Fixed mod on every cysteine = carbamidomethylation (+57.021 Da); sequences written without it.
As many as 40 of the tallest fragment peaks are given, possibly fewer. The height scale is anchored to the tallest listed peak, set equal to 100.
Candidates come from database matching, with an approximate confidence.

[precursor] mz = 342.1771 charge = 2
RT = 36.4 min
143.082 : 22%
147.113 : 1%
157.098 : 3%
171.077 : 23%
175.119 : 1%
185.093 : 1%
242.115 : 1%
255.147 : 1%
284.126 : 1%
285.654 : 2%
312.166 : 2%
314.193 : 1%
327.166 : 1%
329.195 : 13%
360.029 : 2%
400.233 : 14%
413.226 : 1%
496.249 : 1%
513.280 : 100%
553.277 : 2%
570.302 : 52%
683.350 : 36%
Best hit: [Acetyl]-AGPGSPR
Reliability: highly likely, 90%
Alternative assignments: [Acetyl]-AGPSGPR - less likely, 5%
The peaks leave doubt about the order of one residue pair.
PTMs: acetylation on the N-terminus | Molecular formula: C28H46N10O10 | Monoisotopic mass: 682.3398 Da | Mass error: -0.3 ppm | Intensity explained: 87% | Backbone bonds with an ion: 3 of 6 | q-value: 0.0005 | Precursor neutral mass: 682.340 Da | Order not shown by the fragments: P3-P6
Ions assigned, assuming the first:
y5	513.280
y6	570.302
precursor	683.350
b2	171.077
a2	143.082
internal SP-CO	157.098
y6++	285.654
y6-NH3	553.277
internal SP	185.093
internal PGS	242.115
y1	175.119
y2-NH3	255.147
y5-NH3	496.249

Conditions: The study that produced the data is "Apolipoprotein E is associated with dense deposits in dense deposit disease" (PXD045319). Sample species: Homo sapiens. Sample conditions: material: laser-microdissected glomeruli (FFPE kidney biopsy); clinical group: dense deposit disease. Digested with trypsin.